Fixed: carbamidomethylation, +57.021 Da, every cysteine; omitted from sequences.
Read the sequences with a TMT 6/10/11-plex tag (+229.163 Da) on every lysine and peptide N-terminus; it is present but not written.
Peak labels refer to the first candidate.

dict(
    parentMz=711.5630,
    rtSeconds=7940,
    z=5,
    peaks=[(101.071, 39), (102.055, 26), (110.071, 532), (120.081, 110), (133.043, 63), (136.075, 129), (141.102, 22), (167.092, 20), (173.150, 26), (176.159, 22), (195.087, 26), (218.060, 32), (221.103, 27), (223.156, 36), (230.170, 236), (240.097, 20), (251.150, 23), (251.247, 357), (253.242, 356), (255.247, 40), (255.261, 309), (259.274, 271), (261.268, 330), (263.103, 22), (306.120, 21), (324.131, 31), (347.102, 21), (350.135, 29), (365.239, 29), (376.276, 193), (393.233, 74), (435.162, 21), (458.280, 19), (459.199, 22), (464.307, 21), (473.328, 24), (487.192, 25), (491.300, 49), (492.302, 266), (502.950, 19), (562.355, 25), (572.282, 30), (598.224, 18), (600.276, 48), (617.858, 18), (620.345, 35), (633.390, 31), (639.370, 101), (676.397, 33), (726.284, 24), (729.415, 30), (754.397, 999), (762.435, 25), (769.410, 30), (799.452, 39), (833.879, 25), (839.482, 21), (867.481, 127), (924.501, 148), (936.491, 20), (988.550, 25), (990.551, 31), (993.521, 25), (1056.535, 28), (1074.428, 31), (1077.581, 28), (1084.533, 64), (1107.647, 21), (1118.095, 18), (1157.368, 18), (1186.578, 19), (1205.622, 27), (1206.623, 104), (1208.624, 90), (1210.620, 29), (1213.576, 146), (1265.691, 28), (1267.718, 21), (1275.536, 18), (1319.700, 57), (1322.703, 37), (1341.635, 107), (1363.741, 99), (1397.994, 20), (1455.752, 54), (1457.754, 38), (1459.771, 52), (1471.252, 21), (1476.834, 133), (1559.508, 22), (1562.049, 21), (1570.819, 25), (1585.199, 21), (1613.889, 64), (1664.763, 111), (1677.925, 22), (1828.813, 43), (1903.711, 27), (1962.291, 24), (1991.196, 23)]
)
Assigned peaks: 101.07 Q immonium, 102.06 E immonium, 110.07 H immonium, 120.08 F immonium, 133.04 C(cam) immonium, 136.08 Y immonium, 167.09 int HG-CO, 195.09 int HG, 218.06 int GC, 223.16 int IH-CO, 230.17 cleaved tag, 251.15 int IH, 263.10 int FD, 306.12 int HGE-H2O, 324.13 int HGE, 347.10 int GCE, 350.14 int GEY, 365.24 a1, 376.28 y1, 393.23 b1, 464.31 a2, 487.19 int HGEY, 491.30 y2, 492.30 b2, 617.86 y6 2+, 620.35 y3, 639.37 b3, 754.40 b4, 839.48 a5, 867.48 b5, 924.50 b6, 1056.54 a7, 1084.53 b7, 1213.58 b8, 1341.64 b9, 1363.74 y7, 1476.83 y8, 1613.89 y9, 1664.76 b12
Suggested sequence: YVFDIGCEQHGEYIHIEQEKEDK [0.99]
Chemical formula: C150[13C]12H244N35[15N]3O49S | Mass error: -0.5 ppm | Cleavages seen: 17 of 22 | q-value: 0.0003 | Source protein: Radial spoke head 1 homolog (MGAL_10B001811, A0A8B6D4J4) | Position in protein: 174-196 | Taxon: Mytilus galloprovincialis | Neutral mass: 3552.779 Da | Order taken from the database: H10-E12, Y13-I14, Q18-K20

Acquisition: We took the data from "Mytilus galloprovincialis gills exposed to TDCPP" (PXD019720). Origin (species): Mytilus galloprovincialis. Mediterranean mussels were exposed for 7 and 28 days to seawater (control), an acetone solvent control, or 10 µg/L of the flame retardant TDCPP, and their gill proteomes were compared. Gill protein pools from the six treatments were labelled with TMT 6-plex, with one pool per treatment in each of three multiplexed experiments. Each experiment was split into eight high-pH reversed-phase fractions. Conditions of this sample: run type: fraction series; material: gills; mixed conditions: control, solvent control (acetone) and TDCPP 10 µg/L at 7 and 28 days; extract: high pH reversed-phase peptide fraction; fraction: fraction 4. Enzyme used for proteolysis: trypsin. Source instrument: LTQ Orbitrap Elite.